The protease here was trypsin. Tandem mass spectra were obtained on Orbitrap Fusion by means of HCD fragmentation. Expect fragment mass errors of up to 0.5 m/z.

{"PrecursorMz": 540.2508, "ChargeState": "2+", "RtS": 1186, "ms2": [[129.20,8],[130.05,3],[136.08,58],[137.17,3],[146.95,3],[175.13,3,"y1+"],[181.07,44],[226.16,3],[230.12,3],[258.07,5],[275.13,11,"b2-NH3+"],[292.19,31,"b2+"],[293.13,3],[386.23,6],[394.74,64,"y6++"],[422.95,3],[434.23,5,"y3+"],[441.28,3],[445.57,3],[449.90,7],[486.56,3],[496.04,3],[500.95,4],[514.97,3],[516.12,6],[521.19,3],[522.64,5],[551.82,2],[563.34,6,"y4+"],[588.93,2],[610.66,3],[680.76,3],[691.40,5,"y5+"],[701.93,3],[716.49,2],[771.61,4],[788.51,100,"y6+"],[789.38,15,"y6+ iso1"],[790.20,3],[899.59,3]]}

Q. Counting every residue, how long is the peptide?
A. Peptide length = 8 residues.

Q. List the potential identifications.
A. YQPQEQMR
Reliability: confident, 99%